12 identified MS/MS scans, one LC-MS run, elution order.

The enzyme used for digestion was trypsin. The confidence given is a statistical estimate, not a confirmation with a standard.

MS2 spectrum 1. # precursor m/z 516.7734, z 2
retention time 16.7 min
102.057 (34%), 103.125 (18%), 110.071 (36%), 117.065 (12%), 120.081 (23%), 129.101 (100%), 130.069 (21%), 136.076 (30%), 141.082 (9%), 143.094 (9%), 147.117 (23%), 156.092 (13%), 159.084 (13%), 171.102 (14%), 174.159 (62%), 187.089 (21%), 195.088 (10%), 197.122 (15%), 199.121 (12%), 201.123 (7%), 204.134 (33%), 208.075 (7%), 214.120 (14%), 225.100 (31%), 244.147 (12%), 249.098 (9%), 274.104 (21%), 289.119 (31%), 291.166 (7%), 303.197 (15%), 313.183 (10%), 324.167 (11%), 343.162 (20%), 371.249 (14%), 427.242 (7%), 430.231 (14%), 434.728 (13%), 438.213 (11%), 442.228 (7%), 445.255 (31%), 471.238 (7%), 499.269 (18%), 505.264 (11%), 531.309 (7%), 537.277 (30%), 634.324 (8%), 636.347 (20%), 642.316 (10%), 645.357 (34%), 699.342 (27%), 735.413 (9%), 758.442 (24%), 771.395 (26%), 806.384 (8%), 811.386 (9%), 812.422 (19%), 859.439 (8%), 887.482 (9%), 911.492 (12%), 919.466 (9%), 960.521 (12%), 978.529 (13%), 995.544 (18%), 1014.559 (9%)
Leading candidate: SGEINDLVGK selected as M+1 (fairly high)
Peak annotations:
  129.101 y1-H2O
  645.357 y6
  204.134 y2
  758.442 y7
  274.104 b3
  117.065 a2
  811.386 b8-NH3
  887.482 y8
  531.309 y5

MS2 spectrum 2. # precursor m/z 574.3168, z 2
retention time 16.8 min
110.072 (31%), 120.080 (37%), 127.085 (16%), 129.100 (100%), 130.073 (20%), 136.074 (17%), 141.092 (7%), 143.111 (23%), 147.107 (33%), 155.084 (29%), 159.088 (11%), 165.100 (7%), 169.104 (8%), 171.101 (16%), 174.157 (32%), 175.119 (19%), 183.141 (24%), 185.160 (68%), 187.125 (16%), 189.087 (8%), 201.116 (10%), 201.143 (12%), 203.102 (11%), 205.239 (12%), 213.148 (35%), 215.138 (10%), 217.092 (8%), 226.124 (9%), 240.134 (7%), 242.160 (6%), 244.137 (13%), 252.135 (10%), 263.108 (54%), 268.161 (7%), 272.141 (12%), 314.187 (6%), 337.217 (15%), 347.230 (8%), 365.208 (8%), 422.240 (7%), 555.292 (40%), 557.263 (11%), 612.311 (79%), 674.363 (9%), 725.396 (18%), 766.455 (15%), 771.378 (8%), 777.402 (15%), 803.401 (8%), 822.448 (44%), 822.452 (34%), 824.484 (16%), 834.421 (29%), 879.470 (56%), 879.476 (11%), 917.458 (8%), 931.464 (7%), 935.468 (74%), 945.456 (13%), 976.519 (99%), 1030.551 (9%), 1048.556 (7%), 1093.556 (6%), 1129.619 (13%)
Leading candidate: GPIGPIGPPGER selected as M+1 (high)
Peak annotations:
  612.311 y6
  879.470 y9
  822.448 y8
  555.292 y5
  155.084 b2
  175.119 y1
  725.396 y7
  127.085 a2
  252.135 internal GPP
  422.240 b5

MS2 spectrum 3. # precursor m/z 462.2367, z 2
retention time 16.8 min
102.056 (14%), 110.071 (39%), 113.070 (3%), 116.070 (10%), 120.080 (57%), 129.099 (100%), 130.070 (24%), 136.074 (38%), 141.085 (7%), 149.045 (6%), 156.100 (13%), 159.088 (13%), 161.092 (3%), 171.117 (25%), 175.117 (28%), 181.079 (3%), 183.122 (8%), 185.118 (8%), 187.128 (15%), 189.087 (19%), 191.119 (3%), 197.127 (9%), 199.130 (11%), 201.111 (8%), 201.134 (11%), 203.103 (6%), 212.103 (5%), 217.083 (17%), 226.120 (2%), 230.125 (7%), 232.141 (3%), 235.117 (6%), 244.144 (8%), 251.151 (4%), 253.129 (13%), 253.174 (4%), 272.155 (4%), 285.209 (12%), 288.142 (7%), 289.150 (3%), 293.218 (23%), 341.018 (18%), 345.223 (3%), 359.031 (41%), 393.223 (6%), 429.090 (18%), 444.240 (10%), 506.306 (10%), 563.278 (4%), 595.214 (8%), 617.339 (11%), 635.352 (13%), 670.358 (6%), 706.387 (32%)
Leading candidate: SEAELFAR selected as M+1 (high)
Peak annotations:
  120.080 Imm-F
  706.387 y6
  175.117 y1
  189.087 a2
  217.083 b2
  635.352 y5
  617.339 y5-H2O
  506.306 y4
  393.223 y3

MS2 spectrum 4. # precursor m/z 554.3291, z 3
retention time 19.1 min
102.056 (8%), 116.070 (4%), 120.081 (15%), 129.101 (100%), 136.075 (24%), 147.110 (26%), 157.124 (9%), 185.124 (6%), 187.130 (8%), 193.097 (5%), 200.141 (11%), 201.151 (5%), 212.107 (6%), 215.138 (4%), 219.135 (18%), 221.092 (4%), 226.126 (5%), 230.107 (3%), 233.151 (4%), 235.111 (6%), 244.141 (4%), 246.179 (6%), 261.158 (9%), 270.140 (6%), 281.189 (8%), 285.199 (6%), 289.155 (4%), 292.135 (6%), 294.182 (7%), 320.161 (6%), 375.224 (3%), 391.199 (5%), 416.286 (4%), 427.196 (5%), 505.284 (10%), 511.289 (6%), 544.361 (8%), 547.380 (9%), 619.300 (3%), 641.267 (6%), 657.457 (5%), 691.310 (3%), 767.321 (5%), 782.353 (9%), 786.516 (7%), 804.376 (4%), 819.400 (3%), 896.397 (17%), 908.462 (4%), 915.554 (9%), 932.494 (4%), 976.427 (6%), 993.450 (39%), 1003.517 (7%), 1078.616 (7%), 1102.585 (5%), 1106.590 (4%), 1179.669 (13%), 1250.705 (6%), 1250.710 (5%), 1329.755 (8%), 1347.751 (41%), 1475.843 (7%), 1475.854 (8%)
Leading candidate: LAKPATYEEIKAVVK selected as M+1 (high)
Peak annotations:
  129.101 y1-H2O
  1347.751 y12
  147.110 y1
  136.075 Imm-Y
  1179.669 y10
  915.554 y8
  1329.755 y12-H2O
  102.056 Imm-E
  1078.616 y9
  786.516 y7
  1003.517 b9
  1475.843 y13
  1250.705 y11
  246.179 y2
  657.457 y6
  416.286 y4

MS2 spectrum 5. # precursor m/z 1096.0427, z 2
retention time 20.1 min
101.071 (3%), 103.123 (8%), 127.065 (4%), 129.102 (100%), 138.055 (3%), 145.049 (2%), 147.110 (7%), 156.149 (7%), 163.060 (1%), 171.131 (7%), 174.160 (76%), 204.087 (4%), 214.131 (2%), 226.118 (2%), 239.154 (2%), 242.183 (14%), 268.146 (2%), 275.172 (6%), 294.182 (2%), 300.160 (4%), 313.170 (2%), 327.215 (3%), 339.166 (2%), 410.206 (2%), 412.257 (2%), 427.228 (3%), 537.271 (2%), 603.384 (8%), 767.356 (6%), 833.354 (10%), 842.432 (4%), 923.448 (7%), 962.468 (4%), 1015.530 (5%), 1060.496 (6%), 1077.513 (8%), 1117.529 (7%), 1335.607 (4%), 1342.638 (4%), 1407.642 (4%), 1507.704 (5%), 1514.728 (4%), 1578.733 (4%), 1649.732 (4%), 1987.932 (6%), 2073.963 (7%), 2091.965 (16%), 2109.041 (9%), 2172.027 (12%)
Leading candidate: LAQGGLAATAAM(ox)GHGVTEDQFK selected as M+2 (high)
Peak annotations:
  129.102 y1-H2O
  147.110 y1
  1117.529 y10
  923.448 y8
  1060.496 y9
  767.356 y6
  1987.932 y20-NH3
  1507.704 y14
  1649.732 y16
  1342.638 y13-CH4SO
  1578.733 y15
  1335.607 y12
  1514.728 y15-CH4SO
  101.071 Imm-Q
  427.228 b5
  537.271 y4
  410.206 b5-NH3
  294.182 y2

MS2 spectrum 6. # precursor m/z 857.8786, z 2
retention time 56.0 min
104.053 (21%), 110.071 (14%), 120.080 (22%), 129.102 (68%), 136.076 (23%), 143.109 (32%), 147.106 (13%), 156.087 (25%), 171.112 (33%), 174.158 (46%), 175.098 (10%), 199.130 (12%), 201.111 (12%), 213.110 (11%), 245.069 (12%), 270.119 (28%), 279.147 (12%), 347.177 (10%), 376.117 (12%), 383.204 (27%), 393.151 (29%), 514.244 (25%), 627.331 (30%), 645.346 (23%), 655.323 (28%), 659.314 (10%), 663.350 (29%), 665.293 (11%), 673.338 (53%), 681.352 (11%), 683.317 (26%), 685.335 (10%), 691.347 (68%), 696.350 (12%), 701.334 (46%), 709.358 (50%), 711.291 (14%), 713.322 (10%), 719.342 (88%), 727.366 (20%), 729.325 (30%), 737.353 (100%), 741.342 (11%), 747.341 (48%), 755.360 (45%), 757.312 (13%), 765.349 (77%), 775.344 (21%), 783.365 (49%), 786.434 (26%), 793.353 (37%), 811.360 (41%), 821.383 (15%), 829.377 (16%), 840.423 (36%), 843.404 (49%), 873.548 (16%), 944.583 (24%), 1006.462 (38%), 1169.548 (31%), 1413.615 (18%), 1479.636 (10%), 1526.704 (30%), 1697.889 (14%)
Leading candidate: VAMDEYYSELMLGGH (high)
Peak annotations:
  843.404 y8
  1006.462 y9
  171.112 b2
  1169.548 y10
  627.331 y6
  270.119 y3
  383.204 y4
  514.244 y5
  136.076 Imm-Y
  104.053 Imm-M
  1413.615 y12
  110.071 Imm-H

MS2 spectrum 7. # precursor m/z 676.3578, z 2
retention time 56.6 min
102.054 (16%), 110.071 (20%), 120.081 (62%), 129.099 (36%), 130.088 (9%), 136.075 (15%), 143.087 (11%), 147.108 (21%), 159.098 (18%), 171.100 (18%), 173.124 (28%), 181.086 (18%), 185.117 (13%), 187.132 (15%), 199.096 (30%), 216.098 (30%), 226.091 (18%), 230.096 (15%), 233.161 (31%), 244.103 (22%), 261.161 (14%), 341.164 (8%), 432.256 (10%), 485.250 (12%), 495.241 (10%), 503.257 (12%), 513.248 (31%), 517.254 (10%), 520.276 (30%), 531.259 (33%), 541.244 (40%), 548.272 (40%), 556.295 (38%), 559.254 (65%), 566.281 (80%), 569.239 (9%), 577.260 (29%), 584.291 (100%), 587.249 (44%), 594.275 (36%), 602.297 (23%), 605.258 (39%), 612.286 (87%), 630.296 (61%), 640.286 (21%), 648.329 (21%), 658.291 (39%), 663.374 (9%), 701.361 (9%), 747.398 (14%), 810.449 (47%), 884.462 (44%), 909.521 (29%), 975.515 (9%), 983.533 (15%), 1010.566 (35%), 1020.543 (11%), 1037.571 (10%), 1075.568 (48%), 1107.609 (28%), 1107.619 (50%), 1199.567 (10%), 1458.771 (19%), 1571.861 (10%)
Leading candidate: NEPTVFQQLFK selected as M+1 (fairly high)
Peak annotations:
  120.081 Imm-F
  1107.619 y9
  810.449 y6
  1010.566 y8
  216.098 a2
  909.521 y7
  102.054 Imm-E
  130.088 y1-NH3

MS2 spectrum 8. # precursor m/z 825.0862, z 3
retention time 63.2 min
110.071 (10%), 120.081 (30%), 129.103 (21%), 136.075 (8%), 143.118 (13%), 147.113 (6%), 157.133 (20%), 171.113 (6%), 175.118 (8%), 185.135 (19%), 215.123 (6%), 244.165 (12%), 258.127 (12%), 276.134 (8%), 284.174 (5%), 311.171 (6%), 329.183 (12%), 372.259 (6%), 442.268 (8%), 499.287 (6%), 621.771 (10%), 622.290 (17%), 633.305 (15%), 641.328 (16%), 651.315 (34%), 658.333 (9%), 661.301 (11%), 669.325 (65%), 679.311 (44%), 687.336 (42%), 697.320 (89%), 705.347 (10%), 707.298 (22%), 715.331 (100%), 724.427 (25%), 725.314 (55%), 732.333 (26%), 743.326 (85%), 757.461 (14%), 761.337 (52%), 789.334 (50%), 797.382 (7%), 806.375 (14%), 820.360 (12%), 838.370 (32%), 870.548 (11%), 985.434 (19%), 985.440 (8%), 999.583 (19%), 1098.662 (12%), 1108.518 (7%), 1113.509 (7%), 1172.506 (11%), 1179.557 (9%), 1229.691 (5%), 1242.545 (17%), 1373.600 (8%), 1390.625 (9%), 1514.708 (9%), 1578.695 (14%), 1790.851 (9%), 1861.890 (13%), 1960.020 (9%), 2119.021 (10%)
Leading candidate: HQQEDSLFQEMVEISQAVKPK selected as M+2 (high)
Peak annotations:
  838.370 b7
  120.081 Imm-F
  129.103 y1-H2O
  999.583 y9
  1242.545 b10
  757.461 y7
  244.165 y2
  820.360 b7-H2O
  1098.662 y10
  870.548 y8
  621.771 b10++
  110.071 Imm-H
  985.440 b8
  1373.600 b11
  1113.509 b9
  372.259 y3
  147.113 y1
  1229.691 y11

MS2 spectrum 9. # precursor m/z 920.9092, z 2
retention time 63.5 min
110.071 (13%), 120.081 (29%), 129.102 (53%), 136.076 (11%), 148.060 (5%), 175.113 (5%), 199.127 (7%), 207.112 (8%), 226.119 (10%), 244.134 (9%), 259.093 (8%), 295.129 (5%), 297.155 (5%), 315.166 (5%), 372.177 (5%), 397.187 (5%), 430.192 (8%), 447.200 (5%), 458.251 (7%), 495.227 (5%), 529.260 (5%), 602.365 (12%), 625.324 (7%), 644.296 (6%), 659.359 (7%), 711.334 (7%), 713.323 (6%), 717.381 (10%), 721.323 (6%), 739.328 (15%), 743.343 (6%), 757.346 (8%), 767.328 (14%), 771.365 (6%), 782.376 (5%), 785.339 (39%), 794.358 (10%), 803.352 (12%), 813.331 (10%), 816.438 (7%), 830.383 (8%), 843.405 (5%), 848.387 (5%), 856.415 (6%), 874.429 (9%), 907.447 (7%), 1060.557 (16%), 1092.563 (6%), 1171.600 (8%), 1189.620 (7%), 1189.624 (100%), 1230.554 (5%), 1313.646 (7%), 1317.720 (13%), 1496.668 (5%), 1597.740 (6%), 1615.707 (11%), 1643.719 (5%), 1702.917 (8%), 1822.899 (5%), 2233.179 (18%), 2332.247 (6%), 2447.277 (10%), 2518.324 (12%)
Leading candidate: EEILEETQEEVESFE selected as M+1 (fairly high)
Peak annotations:
  120.081 Imm-F
  259.093 b2
  743.343 b6
  295.129 y2
  372.177 b3
  148.060 y1

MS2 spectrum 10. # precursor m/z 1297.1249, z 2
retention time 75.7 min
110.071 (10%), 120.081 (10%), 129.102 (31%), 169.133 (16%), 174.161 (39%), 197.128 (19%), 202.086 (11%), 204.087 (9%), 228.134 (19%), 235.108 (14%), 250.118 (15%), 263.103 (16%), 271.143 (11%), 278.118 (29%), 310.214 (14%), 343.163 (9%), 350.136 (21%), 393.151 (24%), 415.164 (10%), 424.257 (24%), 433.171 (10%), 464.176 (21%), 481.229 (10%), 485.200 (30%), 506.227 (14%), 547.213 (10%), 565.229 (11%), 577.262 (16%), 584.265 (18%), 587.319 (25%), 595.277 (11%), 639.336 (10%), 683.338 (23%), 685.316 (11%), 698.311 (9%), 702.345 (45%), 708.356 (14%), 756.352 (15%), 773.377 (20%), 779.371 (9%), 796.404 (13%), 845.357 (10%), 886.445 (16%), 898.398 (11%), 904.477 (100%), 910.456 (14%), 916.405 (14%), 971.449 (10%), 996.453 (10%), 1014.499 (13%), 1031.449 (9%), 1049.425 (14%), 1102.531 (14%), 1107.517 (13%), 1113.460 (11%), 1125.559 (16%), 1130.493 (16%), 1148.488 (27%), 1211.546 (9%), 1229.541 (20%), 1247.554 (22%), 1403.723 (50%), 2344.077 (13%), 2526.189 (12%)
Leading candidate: DFSTNPNSADVVLNSQPVLNYDAL (fairly high)
Peak annotations:
  904.477 y8
  702.345 internal PVLNYD
  485.200 internal PNSAD
  1148.488 b11
  587.319 internal PVLNY
  424.257 internal PVLN
  1247.554 b12
  464.176 internal NYDA
  350.136 b3
  1229.541 b12-H2O
  584.265 internal PNSADV
  1130.493 b11-H2O
  263.103 b2
  577.262 y5-H2O
  235.108 a2
  1049.425 b10
  310.214 internal PVL
  708.356 y6
  1102.531 y10-NH3
  506.227 internal LNYD
  565.229 b5
  595.277 y5
  547.213 b5-H2O
  433.171 b4-H2O
  845.357 b8-H2O
  481.229 y4
  120.081 Imm-F

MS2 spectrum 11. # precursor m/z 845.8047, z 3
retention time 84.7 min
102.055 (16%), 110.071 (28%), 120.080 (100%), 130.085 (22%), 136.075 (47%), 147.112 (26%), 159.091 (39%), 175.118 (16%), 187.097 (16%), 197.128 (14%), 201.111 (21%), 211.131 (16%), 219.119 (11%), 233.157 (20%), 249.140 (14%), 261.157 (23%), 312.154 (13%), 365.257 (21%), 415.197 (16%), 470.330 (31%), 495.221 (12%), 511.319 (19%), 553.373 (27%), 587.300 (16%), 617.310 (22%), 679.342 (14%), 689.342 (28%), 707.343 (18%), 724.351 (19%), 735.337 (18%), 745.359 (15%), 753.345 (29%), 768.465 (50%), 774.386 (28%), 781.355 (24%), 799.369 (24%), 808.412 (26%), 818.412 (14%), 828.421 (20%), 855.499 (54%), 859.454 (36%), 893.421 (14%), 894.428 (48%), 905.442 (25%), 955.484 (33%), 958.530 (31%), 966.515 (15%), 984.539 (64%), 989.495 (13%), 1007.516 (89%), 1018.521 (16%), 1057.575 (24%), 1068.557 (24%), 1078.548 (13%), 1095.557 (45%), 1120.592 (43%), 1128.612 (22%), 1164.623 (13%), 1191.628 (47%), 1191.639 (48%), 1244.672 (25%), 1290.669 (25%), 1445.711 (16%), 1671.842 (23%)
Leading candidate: EILHSGEQILAVFLESPSNPLLK selected as M+1 (fairly high)
Peak annotations:
  120.080 Imm-F
  1007.516 b9
  984.539 y9
  855.499 y8
  768.465 y7
  1191.639 b11
  894.428 b8
  1120.592 b10
  470.330 y4
  110.071 Imm-H
  147.112 y1
  1244.672 y11
  130.085 y1-NH3
  102.055 a1
  966.515 y9-H2O
  989.495 b9-H2O

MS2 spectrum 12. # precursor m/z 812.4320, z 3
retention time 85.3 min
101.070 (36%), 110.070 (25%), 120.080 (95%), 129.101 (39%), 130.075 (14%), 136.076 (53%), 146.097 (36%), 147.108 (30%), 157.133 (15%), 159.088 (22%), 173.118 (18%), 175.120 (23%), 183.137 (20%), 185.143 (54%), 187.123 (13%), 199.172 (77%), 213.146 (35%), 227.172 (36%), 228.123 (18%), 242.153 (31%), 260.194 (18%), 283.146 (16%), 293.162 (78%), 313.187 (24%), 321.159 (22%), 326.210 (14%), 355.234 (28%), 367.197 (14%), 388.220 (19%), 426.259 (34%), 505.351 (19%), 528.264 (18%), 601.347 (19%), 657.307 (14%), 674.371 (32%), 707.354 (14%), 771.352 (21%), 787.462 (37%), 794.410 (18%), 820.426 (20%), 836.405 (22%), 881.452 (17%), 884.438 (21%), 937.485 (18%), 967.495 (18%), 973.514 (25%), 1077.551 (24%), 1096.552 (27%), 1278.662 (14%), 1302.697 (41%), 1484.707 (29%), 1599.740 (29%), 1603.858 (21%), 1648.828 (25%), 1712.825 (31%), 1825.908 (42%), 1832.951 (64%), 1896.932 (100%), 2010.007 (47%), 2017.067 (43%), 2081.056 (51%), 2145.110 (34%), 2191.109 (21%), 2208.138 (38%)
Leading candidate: IIQAIALLDDLDKELNTYAM(ox)R (high)
Peak annotations:
  1896.932 y16
  1832.951 y16-CH4SO
  136.076 Imm-Y
  2081.056 y18
  2010.007 y17
  2017.067 y18-CH4SO
  1825.908 y15
  101.070 Imm-Q
  227.172 b2
  1712.825 y14
  1599.740 y13
  1484.707 y12
  355.234 b3
  1096.552 y19-NH3++
  1648.828 y14-CH4SO
  313.187 internal IQA
  175.120 y1
  884.438 y7
  2191.109 y19-H2O
  771.352 y6
  657.307 y5
  707.354 y6-CH4SO